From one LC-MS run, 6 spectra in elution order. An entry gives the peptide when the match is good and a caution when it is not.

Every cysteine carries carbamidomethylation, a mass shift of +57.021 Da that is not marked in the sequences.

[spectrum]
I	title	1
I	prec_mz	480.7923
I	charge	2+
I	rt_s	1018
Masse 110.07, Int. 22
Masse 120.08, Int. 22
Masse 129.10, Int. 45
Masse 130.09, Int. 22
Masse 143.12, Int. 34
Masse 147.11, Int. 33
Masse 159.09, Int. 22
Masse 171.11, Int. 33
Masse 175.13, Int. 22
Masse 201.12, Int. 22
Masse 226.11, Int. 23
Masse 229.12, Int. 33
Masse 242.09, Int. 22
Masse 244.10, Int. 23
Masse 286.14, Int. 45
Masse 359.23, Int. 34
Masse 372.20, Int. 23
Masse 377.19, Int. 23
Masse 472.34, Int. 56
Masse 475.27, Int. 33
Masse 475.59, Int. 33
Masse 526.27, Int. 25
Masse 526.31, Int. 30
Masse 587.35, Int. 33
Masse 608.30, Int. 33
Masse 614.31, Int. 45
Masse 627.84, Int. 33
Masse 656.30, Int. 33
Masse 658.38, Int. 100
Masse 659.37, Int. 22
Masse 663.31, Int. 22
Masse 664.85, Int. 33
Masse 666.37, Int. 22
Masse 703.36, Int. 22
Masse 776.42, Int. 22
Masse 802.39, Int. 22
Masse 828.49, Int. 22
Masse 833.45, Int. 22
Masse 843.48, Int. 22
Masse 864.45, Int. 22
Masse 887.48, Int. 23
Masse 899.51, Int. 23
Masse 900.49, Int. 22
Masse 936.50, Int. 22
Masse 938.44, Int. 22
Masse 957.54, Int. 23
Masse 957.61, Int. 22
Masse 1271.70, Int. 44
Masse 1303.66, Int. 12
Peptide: not identified

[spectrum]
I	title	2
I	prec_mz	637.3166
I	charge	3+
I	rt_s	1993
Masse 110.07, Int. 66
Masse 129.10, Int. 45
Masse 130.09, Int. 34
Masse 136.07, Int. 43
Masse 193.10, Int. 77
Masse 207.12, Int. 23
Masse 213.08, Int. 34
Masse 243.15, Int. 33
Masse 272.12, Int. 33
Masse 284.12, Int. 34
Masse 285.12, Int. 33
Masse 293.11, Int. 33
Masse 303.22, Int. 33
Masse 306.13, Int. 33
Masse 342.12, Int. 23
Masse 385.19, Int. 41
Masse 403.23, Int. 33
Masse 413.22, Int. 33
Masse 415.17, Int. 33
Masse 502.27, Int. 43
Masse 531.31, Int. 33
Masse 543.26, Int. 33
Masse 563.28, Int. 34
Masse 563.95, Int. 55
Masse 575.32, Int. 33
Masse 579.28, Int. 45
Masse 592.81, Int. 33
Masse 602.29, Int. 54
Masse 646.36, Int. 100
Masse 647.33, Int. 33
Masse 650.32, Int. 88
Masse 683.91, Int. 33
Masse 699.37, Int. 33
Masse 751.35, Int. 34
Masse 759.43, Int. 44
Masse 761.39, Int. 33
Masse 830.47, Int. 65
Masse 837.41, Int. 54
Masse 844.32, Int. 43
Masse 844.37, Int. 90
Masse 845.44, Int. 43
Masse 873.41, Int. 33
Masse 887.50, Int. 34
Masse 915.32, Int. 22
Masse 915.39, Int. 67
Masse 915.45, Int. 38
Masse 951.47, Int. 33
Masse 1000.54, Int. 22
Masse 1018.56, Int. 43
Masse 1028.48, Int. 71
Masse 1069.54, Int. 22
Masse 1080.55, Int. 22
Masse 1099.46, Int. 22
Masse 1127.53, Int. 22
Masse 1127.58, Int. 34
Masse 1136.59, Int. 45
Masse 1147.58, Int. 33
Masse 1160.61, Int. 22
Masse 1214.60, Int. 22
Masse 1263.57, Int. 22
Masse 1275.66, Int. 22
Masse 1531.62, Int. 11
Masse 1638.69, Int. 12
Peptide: GYPDAMKESTAIDLDRK 0.90
Backbone bonds with an ion: 7 of 16
Identified fragments: 130.09 = y1-NH3+, 136.07 = immonium Y, 193.10 = a2+, 303.22 = y2+, 543.26 = internal PDAMK, 646.36 = y5+, 759.43 = y6+, 830.47 = y7+, 845.44 = y15++, 873.41 = b16-H2O++, 1000.54 = y9-H2O+, 1018.56 = y9+, 1147.58 = y10+

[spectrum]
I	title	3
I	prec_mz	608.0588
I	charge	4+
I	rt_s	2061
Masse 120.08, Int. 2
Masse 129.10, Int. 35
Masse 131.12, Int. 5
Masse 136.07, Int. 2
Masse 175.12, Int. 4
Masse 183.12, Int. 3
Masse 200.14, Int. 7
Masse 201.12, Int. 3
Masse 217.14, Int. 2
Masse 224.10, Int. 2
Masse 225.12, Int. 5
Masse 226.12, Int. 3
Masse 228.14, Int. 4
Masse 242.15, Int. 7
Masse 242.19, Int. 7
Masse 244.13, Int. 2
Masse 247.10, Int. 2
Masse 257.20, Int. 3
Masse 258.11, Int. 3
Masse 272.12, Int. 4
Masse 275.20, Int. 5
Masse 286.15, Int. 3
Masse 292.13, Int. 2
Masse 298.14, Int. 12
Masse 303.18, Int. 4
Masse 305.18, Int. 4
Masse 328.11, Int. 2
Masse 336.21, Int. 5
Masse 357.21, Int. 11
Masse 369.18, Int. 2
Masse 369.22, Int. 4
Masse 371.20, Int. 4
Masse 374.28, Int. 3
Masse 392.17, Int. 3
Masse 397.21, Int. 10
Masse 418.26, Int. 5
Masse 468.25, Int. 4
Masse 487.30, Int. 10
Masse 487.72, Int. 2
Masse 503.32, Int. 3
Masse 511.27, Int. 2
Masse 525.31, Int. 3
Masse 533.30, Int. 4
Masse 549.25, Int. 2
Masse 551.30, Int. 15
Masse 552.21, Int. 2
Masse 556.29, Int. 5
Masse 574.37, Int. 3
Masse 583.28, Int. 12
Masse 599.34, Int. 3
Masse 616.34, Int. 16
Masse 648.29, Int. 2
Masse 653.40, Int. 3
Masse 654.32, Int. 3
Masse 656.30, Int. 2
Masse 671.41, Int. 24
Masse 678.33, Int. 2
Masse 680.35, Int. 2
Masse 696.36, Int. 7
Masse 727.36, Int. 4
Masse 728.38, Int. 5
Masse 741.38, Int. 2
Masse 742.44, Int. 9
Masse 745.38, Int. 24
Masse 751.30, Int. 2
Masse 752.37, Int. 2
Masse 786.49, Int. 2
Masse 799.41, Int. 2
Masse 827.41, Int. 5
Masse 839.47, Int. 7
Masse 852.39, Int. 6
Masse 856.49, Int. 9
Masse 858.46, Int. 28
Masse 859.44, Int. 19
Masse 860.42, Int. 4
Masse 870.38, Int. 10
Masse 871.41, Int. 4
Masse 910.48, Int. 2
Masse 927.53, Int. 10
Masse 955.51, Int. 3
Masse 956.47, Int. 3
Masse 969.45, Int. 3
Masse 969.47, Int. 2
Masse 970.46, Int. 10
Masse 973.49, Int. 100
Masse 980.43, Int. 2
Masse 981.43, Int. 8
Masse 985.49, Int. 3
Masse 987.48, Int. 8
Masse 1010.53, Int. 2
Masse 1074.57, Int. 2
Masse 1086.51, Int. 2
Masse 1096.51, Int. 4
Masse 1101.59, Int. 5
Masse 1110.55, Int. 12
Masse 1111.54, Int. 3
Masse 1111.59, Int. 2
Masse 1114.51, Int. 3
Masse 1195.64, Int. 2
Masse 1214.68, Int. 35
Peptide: LQESAPDRVDPFM(ox)ANAPAEVKK 0.99
Backbone bonds with an ion: 11 of 21
Identified fragments: 120.08 = immonium F, 129.10 = y1-H2O+, 225.12 = b2-NH3+, 242.15 = b2+, 257.20 = y2-H2O+, 275.20 = y2+, 336.21 = y6++, 371.20 = b3+, 374.28 = y3+, 503.32 = y4+, 653.40 = y6-H2O+, 671.41 = y6+, 678.33 = b12++, 742.44 = y7+, 839.47 = y8-NH3+, 856.49 = y8+, 927.53 = y9+, 1074.57 = y10+, 1111.54 = b10+

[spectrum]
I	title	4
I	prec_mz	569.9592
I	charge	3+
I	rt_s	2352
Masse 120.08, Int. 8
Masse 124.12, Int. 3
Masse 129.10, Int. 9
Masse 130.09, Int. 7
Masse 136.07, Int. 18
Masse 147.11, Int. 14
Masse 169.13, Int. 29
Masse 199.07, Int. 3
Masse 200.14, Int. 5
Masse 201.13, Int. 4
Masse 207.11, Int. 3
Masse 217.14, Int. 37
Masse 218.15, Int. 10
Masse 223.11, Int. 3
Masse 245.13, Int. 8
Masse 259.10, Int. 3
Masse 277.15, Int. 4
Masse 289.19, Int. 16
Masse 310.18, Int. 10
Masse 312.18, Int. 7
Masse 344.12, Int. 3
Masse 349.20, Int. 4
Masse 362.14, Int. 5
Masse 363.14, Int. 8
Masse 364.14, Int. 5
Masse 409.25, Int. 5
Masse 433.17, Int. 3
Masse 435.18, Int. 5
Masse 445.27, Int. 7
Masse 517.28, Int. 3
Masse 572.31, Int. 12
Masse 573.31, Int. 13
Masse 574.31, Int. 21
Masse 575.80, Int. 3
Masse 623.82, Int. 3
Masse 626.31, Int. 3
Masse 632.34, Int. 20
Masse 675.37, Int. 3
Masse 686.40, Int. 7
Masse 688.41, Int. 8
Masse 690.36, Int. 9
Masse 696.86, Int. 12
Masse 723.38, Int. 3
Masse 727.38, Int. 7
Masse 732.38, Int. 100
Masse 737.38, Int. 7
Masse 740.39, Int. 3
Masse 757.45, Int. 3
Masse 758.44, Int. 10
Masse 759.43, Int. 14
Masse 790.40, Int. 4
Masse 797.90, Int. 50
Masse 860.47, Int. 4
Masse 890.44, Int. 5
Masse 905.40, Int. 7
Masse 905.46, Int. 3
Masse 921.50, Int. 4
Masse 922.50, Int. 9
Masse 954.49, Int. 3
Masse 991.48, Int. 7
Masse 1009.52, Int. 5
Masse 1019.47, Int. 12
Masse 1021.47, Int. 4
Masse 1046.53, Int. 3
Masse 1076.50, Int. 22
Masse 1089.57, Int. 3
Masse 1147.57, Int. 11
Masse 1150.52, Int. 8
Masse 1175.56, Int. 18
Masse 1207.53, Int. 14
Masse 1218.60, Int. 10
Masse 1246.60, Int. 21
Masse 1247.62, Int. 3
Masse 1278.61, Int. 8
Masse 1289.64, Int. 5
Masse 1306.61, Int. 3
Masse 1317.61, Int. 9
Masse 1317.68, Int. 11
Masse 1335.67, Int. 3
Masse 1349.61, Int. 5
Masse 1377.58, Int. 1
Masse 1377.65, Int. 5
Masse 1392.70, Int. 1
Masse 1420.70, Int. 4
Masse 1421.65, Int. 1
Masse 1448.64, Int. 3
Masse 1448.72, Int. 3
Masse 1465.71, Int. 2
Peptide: IMAEIREQYEGVAAK 0.99
Backbone bonds with an ion: 11 of 14
Identified fragments: 129.10 = y1-H2O+, 130.09 = y1-NH3+, 136.07 = immonium Y, 147.11 = y1+, 217.14 = a2+, 218.15 = y2+, 245.13 = b2+, 289.19 = y3+, 445.27 = y5+, 574.31 = y6+, 575.80 = y10++, 623.82 = y11-NH3++, 632.34 = y11++, 696.86 = y12++, 723.38 = y13-H2O++, 732.38 = y13++, 737.38 = y7+, 797.90 = y14++, 954.49 = b8-NH3+, 1246.60 = b10-NH3+, 1392.70 = y12+

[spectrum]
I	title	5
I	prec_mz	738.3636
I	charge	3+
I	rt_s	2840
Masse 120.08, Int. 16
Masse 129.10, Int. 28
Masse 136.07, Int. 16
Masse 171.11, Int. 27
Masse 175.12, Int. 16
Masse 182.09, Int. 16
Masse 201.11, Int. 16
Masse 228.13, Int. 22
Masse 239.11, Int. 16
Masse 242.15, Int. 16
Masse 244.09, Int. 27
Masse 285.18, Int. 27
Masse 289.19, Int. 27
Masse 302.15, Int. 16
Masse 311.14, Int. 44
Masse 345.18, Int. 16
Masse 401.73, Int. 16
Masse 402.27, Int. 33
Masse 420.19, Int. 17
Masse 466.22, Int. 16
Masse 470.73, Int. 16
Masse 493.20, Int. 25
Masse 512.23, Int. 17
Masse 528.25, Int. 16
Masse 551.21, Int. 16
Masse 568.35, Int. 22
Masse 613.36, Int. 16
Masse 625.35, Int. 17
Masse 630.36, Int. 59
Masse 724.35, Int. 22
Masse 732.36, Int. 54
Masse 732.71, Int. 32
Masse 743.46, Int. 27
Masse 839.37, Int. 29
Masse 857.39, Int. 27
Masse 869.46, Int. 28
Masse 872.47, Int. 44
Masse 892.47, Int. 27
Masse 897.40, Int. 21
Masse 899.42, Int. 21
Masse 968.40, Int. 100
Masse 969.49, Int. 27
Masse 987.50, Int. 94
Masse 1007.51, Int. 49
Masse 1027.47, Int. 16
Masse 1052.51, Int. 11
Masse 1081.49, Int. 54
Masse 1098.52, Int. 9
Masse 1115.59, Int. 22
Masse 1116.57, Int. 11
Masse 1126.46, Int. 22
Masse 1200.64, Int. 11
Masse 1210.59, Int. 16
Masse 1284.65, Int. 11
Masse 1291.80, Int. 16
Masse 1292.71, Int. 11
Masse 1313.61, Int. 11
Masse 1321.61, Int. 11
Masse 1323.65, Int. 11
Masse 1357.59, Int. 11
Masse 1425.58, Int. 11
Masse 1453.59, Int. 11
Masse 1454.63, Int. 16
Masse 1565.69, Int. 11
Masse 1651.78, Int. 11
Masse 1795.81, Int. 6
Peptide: QAQQERDELQDEINNLAAK 0.90
Backbone bonds with an ion: 8 of 18
Identified fragments: 182.09 = b2-H2O+, 242.15 = internal LQ, 244.09 = internal QD, 289.19 = y3+, 311.14 = b3-NH3+, 402.27 = y4+, 420.19 = b7-NH3++, 630.36 = y6+, 724.35 = b6-NH3+, 732.36 = prec-H2O+++, 732.71 = prec-NH3+++, 743.46 = y7+, 839.37 = b7-NH3+, 872.47 = y8+, 897.40 = b15-H2O++, 968.40 = b8-NH3+, 969.49 = y9-H2O+, 987.50 = y9+, 1007.51 = y17++, 1081.49 = b9-NH3+, 1098.52 = b9+, 1115.59 = y10+, 1565.69 = b13-H2O+

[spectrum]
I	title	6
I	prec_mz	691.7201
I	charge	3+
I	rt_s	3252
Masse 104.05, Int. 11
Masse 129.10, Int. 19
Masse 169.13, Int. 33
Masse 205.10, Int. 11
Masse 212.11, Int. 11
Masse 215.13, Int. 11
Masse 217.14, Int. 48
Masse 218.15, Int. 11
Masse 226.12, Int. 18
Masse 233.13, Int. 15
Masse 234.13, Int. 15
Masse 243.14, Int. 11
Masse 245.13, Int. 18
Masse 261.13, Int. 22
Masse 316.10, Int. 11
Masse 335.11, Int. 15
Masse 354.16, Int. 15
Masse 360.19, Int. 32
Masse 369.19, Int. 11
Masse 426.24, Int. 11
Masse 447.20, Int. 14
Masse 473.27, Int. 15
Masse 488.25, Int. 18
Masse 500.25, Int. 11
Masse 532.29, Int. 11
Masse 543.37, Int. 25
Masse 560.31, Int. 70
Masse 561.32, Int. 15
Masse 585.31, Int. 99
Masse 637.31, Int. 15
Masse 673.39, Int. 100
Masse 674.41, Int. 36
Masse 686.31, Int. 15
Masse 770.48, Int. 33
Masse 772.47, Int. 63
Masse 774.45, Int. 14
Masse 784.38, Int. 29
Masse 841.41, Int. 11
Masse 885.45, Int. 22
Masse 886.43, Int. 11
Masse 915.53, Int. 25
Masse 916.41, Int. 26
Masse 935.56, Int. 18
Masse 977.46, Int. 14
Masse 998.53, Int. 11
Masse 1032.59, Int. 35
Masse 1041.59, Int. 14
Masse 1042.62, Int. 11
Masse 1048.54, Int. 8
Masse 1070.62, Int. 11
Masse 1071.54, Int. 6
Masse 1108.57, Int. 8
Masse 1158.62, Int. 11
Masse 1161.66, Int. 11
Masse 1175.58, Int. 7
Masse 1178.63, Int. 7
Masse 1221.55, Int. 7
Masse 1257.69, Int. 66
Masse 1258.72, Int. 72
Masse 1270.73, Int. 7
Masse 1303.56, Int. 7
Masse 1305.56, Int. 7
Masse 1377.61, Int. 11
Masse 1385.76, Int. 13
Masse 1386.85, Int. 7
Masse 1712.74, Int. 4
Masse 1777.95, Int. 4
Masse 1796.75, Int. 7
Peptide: LMSDLKKPGAPYVLSLANR 0.90
Backbone bonds with an ion: 7 of 18
Identified fragments: 104.05 = immonium M, 217.14 = a2+, 226.12 = internal PGA, 245.13 = b2+, 360.19 = y3+, 560.31 = y5+, 585.31 = internal PGAPYV, 673.39 = y6+, 772.47 = y7+, 1032.59 = y9+, 1041.59 = b10+, 1257.69 = y12+

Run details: The sample material stems from Cyprinus carpio. Sample details: material: skin mucus; treatment: Ichthyophthirius multifiliis exposure by cohabitation; time: 9 days post-exposure; group: exposed 9 days. The digest was prepared with trypsin. Which instrument? TripleTOF 5600.